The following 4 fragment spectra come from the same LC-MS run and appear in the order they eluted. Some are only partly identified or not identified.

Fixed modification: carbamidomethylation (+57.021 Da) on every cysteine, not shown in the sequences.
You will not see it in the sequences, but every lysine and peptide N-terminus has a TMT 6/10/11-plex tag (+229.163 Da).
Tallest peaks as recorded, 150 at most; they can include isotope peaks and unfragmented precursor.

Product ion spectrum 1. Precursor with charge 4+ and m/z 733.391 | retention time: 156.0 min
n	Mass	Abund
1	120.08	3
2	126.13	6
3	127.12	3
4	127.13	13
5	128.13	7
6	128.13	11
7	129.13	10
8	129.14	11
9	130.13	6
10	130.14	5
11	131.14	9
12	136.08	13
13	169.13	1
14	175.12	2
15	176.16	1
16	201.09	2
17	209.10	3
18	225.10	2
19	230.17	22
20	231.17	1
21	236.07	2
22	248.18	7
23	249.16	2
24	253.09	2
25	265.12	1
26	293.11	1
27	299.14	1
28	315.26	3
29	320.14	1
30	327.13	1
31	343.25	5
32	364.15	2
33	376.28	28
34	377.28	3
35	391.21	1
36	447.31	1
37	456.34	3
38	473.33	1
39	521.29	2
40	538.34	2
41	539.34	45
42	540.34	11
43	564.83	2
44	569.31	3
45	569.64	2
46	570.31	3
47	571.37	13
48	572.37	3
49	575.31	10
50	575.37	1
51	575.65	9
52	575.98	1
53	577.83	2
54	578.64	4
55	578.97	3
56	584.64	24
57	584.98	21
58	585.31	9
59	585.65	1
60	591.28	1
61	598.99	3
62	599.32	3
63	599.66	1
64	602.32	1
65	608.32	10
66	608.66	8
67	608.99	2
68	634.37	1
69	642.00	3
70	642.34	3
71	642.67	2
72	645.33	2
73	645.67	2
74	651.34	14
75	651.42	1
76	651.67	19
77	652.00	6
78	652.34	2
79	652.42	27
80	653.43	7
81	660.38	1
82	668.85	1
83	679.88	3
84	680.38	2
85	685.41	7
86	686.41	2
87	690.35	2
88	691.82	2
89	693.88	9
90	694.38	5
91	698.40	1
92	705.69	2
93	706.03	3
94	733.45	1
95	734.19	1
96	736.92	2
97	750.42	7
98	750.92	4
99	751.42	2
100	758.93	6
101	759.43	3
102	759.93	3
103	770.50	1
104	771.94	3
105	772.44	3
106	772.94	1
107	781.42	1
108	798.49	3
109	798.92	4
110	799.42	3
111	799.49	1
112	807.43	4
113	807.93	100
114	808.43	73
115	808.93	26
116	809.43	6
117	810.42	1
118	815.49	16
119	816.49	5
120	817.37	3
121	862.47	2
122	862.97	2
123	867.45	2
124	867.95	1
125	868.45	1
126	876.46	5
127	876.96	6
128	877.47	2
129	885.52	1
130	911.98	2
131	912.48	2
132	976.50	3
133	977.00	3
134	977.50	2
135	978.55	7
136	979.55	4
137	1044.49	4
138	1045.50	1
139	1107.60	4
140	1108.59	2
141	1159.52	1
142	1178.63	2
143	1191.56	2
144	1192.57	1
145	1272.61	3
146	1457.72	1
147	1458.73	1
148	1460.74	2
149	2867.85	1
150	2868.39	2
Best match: LIDNISSREEIDHAEYYLYK selected as M+1
Est. probability: 99%
Modifications: only the fixed ones; Calculated monoisotopic mass: 2928.5275 Da; Precursor neutral mass: 2929.535 Da (M+1 peak); Residues whose order the peaks leave open: S7-R8
Annotation: 807.93 b12++, 808.43 b12++ 13C, 539.34 y2+, 376.28 y1+, 652.42 y3+, 808.93 b12++ 13C2, 584.64 b13+++, 230.17 tag ion, 584.98 b13+++ 13C, 651.67 b15+++ 13C, 815.49 y4+, 651.34 b15+++, 571.37 b3+, 136.08 immonium Y, 127.13 reporter, 540.34 y2+ 13C, 129.14 reporter, 128.13 reporter, 129.13 reporter, 608.32 b14+++, 131.14 reporter, 585.31 b13+++ 13C2, 693.88 b10++, 608.66 b14+++ 13C, 750.42 b11++, 128.13 reporter, 653.43 y3+ 13C, 978.55 y5+, 685.41 b4+, 126.13 reporter, 130.13 reporter, 876.96 b13++ 13C, 652.00 b15+++ 13C2, 809.43 b12++ 13C3, 816.49 y4+ 13C, 343.25 b1+, 130.14 reporter, 694.38 b10++ 13C, 876.46 b13++, 750.92 b11++ 13C, 979.55 y5+ 13C, 1107.60 y6+, 798.92 b12-H2O++, 799.42 b12-H2O++ 13C, 377.28 y1+ 13C, 456.34 b2+, 977.00 b15++ 13C, 209.10 int HA, 127.12 reporter, 798.49 b5+, 572.37 b3+ 13C, 706.03 b16+++ 13C, 315.26 a1+, 976.50 b15++, 225.10 int DH-CO, 608.99 b14+++ 13C2, 686.41 b4+ 13C, 201.09 int AE, 912.48 b14++ 13C, 1108.59 y6+ 13C, 911.98 b14++, 867.45 b13-H2O++, 705.69 b16+++, 1178.63 y7+, 364.15 int AEY, 977.50 b15++ 13C2, 751.42 b11++ 13C2, 877.47 b13++ 13C2, 253.09 int DH, 564.83 b8++, 652.34 b15+++ 13C3, 293.11 int EY, 327.13 int YY, 265.12 int EY-CO, 299.14 int YY-CO, 867.95 b13-H2O++ 13C, 885.52 b6+, 585.65 b13+++ 13C3, 799.49 b5+ 13C, 231.17 tag ion 13C, 770.50 a5+, 868.45 b13-H2O++ 13C2

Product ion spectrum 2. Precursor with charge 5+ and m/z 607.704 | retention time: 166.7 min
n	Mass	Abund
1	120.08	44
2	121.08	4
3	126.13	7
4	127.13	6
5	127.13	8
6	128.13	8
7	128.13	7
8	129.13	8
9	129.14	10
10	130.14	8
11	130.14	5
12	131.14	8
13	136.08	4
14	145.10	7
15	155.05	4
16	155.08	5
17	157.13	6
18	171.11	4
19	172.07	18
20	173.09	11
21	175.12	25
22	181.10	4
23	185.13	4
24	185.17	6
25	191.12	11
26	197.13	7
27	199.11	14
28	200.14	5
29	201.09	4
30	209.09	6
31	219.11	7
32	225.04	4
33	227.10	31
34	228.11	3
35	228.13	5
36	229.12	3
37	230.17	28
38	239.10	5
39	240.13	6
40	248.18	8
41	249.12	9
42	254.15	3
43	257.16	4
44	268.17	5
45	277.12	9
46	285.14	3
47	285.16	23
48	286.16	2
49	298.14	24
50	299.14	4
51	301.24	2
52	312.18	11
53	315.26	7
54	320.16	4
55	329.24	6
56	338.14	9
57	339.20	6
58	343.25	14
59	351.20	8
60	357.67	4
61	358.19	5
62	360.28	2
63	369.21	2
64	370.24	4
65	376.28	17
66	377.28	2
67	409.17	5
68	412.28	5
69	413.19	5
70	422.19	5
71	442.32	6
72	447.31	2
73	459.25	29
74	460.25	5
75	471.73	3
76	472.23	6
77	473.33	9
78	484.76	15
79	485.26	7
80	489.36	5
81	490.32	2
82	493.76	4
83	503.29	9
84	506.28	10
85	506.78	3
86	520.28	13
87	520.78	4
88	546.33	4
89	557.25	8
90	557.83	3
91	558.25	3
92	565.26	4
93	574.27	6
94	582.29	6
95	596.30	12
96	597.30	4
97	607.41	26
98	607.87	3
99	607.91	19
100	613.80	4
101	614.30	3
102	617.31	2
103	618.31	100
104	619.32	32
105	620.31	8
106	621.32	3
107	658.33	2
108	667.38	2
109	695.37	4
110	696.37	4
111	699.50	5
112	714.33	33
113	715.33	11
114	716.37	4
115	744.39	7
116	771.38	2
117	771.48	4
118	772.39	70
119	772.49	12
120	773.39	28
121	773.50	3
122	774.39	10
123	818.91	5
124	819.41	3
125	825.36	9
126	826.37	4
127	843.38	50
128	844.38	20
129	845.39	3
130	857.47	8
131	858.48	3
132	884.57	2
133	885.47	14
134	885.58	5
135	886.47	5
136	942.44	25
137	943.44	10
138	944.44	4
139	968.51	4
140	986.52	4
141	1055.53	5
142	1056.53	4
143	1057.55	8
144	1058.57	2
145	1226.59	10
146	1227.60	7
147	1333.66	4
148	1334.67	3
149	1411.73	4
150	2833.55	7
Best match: ICDPGLTAFEPEALGNLVEGM(+15.99)DFHR selected as M+1
Est. probability: 80%
Competing matches: ICDPGLTAFEP(+15.99)EALGNLVEGMDFHR selected as M+1 (5%)
The doubt is over which residue is modified.
Precursor neutral mass: 3033.484 Da (M+1 peak)
Annotation for the first candidate: 618.31 b3+, 772.39 b5+, 843.38 y7-CH4SO+, 120.08 immonium F, 714.33 y6-CH4SO+, 619.32 b3+ 13C, 459.25 y3+, 773.39 b5+ 13C, 230.17 tag ion, 175.12 y1+, 942.44 y8-CH4SO+, 298.14 int PEA, 285.16 int LGN, 844.38 y7-CH4SO+ 13C, 885.47 b6+, 343.25 b1+, 715.33 y6-CH4SO+ 13C, 312.18 y2+, 1226.59 y11-CH4SO+, 774.39 b5+ 13C2, 129.14 reporter, 943.44 y8-CH4SO+ 13C, 503.29 b2+, 857.47 a6+, 127.13 reporter, 130.14 reporter, 129.13 reporter, 620.31 b3+ 13C2, 557.25 y4-NH3+, 131.14 reporter, 128.13 reporter, 1057.55 b8+, 128.13 reporter, 315.26 a1+, 744.39 a5+, 126.13 reporter, 1227.60 y11-CH4SO+ 13C, 574.27 y4+, 127.13 reporter, 582.29 int PEALGN, 130.14 reporter, 460.25 y3+ 13C, 268.17 int PGL, 1055.53 y9-CH4SO+, 886.47 b6+ 13C, 299.14 int PEA 13C, 1333.66 b10+, 320.16 int TAF, 986.52 b7+, 944.44 y8-CH4SO+ 13C2, 1056.53 y9-CH4SO+ 13C, 968.51 b7-H2O+, 121.08 immonium F 13C, 558.25 y4-NH3+ 13C, 1334.67 b10+ 13C, 621.32 b3+ 13C3, 845.39 y7-CH4SO+ 13C2, 858.48 a6+ 13C, 369.21 int PGLT, 1058.57 b8+ 13C, 286.16 int LGN 13C

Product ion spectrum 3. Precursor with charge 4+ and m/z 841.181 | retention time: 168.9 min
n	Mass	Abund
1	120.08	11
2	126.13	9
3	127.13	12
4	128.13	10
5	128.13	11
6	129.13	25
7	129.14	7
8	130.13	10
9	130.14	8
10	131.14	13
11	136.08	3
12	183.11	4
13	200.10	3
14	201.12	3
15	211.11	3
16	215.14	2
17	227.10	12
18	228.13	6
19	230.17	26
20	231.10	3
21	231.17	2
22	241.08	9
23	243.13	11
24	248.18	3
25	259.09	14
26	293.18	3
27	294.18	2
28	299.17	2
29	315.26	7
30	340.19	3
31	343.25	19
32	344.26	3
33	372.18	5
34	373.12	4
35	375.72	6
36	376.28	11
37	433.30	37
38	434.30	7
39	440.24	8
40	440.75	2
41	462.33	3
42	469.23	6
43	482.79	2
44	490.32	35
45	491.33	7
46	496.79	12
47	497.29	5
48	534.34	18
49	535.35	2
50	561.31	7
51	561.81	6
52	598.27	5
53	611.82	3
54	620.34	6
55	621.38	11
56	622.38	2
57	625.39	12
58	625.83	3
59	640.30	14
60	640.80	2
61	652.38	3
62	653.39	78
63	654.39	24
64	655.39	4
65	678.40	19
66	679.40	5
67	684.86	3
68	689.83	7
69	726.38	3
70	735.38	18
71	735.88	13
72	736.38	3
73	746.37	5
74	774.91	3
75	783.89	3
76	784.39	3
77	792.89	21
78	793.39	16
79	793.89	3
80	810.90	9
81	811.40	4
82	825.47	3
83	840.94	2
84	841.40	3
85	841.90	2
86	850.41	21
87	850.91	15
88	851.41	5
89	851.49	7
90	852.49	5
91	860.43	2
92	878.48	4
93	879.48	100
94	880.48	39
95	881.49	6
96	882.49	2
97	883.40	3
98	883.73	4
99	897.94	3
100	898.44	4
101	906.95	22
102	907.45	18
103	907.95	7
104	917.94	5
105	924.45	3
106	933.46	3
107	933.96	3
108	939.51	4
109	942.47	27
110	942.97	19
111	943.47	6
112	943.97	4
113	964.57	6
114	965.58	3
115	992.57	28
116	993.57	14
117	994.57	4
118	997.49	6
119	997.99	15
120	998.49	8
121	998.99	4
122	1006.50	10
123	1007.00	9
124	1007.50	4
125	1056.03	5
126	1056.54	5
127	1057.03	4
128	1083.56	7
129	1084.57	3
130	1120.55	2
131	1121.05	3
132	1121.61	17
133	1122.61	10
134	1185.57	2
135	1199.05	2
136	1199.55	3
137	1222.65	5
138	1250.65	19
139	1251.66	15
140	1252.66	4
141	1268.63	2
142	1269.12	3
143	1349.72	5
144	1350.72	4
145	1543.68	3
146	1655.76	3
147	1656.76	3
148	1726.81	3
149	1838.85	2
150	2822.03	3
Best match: IFYPEIEEVQALDDTERGSGGFGSTGK selected as M+1
Est. probability: 99%
Modifications: only the fixed ones; Calculated monoisotopic mass: 3359.6927 Da; Precursor neutral mass: 3360.695 Da (M+1 peak); Residues whose order the peaks leave open: P4-E5, G18-S19
Annotation: 879.48 b5+, 653.39 b3+, 880.48 b5+ 13C, 433.30 y2+, 490.32 b2+, 992.57 b6+, 942.47 y17++, 230.17 tag ion, 129.13 reporter, 654.39 b3+ 13C, 906.95 y16++, 850.41 y15++, 792.89 y14++, 1250.65 b8+, 343.25 b1+, 942.97 y17++ 13C, 678.40 y5+, 735.38 y13++, 534.34 y3+, 907.45 y16++ 13C, 1121.61 b7+, 793.39 y14++ 13C, 850.91 y15++ 13C, 997.99 y18-NH3++, 1251.66 b8+ 13C, 259.09 int EE, 993.57 b6+ 13C, 735.88 y13++ 13C, 131.14 reporter, 227.10 int PE, 127.13 reporter, 625.39 a3+, 621.38 y4+, 243.13 int EI, 376.28 y1+, 120.08 immonium F, 128.13 reporter, 128.13 reporter, 1006.50 y18++, 130.13 reporter, 1122.61 b7+ 13C, 126.13 reporter, 241.08 int EE-H2O, 1007.00 y18++ 13C, 998.49 y18-NH3++ 13C, 130.14 reporter, 491.33 b2+ 13C, 315.26 a1+, 129.14 reporter, 907.95 y16++ 13C2, 1083.56 y10+, 434.30 y2+ 13C, 851.49 a5+, 469.23 int PEIE, 620.34 y11++, 881.49 b5+ 13C2, 943.47 y17++ 13C2, 964.57 a6+, 228.13 int VQ, 997.49 y18-H2O++, 1056.03 y19++, 598.27 int PEIEE, 372.18 int EIE, 1349.72 b9+, 851.41 y15++ 13C2, 1056.54 y19++ 13C, 1222.65 a8+, 679.40 y5+ 13C, 852.49 a5+ 13C, 994.57 b6+ 13C2, 998.99 y18-NH3++ 13C2, 898.44 y16-H2O++ 13C, 943.97 y17++ 13C3, 1057.03 y19++ 13C2, 939.51 y8+, 655.39 b3+ 13C2, 1252.66 b8+ 13C2, 1350.72 b9+ 13C, 1007.50 y18++ 13C2, 231.10 int TE, 897.94 y16-H2O++, 783.89 y14-H2O++, 784.39 y14-H2O++ 13C, 965.58 a6+ 13C, 684.86 y12++, 340.19 int PEI, 136.08 immonium Y, 933.46 y17-H2O++, 933.96 y17-H2O++ 13C, 825.47 y6+, 611.82 y11-NH3++, 1269.12 b21++ 13C, 793.89 y14++ 13C2, 736.38 y13++ 13C2, 726.38 y13-H2O++, 200.10 int QA, 462.33 a2+, 344.26 b1+ 13C, 1084.57 y10+ 13C, 1121.05 y20++ 13C, 1268.63 b21++, 535.35 y3+ 13C, 1120.55 y20++, 882.49 b5+ 13C3, 231.17 tag ion 13C, 622.38 y4+ 13C, 299.17 int VQA, 215.14 int EI-CO

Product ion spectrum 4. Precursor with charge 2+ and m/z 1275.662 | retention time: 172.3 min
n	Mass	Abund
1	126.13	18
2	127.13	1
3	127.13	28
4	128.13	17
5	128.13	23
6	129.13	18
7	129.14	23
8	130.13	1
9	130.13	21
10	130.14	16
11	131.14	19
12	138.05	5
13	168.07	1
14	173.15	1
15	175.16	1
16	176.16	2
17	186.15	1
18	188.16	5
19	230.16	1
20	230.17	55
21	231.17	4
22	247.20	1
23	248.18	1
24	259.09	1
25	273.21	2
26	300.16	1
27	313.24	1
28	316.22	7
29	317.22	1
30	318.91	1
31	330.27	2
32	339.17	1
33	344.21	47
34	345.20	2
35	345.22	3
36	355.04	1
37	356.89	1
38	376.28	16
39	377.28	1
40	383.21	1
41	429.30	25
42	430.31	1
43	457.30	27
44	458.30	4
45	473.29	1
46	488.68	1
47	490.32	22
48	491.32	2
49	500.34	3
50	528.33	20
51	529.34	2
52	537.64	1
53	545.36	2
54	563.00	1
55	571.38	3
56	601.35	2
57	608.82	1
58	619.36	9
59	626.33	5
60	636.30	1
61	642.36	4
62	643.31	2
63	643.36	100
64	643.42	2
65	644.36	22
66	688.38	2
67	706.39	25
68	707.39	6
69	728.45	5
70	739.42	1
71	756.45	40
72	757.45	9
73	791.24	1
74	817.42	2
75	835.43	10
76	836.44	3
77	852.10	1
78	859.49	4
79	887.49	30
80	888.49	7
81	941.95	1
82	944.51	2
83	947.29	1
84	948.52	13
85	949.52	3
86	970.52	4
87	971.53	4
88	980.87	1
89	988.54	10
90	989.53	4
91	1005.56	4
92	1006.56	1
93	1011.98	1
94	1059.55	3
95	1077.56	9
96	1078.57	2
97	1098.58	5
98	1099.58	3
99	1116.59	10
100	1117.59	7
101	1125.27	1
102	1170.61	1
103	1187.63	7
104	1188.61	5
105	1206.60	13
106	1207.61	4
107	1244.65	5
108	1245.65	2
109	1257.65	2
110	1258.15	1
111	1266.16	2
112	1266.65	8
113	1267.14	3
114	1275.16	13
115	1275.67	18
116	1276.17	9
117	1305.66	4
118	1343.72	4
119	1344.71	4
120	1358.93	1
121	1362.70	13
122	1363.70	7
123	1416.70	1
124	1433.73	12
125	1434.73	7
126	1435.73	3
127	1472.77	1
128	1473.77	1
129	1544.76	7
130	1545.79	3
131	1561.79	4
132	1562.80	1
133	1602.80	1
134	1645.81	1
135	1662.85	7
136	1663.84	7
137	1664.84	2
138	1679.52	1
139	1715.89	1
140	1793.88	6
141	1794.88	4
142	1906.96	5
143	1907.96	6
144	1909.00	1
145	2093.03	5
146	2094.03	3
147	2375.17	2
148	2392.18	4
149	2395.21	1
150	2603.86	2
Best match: NIADLMTQAGVEELESENK selected as M+1
Est. probability: 99%
Modifications: only the fixed ones; Calculated monoisotopic mass: 2548.3096 Da; Precursor neutral mass: 2549.309 Da (M+1 peak); Residues whose order the peaks leave open: none
Annotation: 643.36 b4+, 230.17 tag ion, 344.21 b1+, 756.45 b5+, 887.49 b6+, 127.13 reporter, 457.30 b2+, 706.39 y4+, 429.30 a2+, 129.14 reporter, 128.13 reporter, 644.36 b4+ 13C, 490.32 y2+, 130.13 reporter, 528.33 b3+, 131.14 reporter, 126.13 reporter, 129.13 reporter, 1275.67 parent++ 13C, 128.13 reporter, 376.28 y1+, 130.14 reporter, 948.52 y6+, 1275.16 parent++, 1206.60 y8+, 1362.70 y10+, 1433.73 y11+, 988.54 b7+, 835.43 y5+, 1116.59 b8+, 757.45 b5+ 13C, 619.36 y3+, 1077.56 y7+, 1276.17 parent++ 13C2, 1266.65 parent-NH3++, 1187.63 b9+, 316.22 a1+, 888.49 b6+ 13C, 1363.70 y10+ 13C, 1662.85 y13+, 1434.73 y11+ 13C, 1544.76 y12-NH3+, 1117.59 b8+ 13C, 1793.88 y14+, 1907.96 y15+ 13C, 707.39 y4+ 13C, 1244.65 b10+, 728.45 a5+, 1098.58 b8-H2O+, 626.33 b4-NH3+, 2093.03 y17+, 1906.96 y15+, 1794.88 y14+ 13C, 1305.66 y9+, 989.53 b7+ 13C, 1207.61 y8+ 13C, 859.49 a6+, 971.53 b7-H2O+ 13C, 1343.72 b11+, 231.17 tag ion 13C, 1561.79 y12+, 970.52 b7-H2O+, 458.30 b2+ 13C, 949.52 y6+ 13C, 1099.58 b8-H2O+ 13C, 836.44 y5+ 13C, 1435.73 y11+ 13C2, 2094.03 y17+ 13C, 1059.55 y7-H2O+, 345.22 b1+ 13C, 500.34 a3+, 1267.14 parent-NH3++ 13C, 491.32 y2+ 13C, 601.35 y3-H2O+, 817.42 y5-H2O+, 529.34 b3+ 13C, 1078.57 y7+ 13C, 1266.16 parent-H2O++, 1245.65 b10+ 13C, 688.38 y4-H2O+, 1562.80 y12+ 13C, 1416.70 y11-NH3+, 430.31 a2+ 13C, 1472.77 b12+, 1645.81 y13-NH3+, 1473.77 b12+ 13C, 739.42 b5-NH3+, 130.13 reporter, 473.29 y2-NH3+, 127.13 reporter, 377.28 y1+ 13C, 259.09 int EE, 317.22 a1+ 13C, 300.16 int IAD

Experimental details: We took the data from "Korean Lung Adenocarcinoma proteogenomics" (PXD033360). The sample analysed here came from Homo sapiens. Sample conditions: material: lung tissue; clinical group: never-smoker lung adenocarcinoma without EGFR or ALK alteration; extract: tryptic peptides, high-pH reversed-phase fraction, global proteome; fraction: 12. Proteins were subjected to digestion with trypsin. The instrument in this experiment was Q Exactive; ions were fragmented by HCD.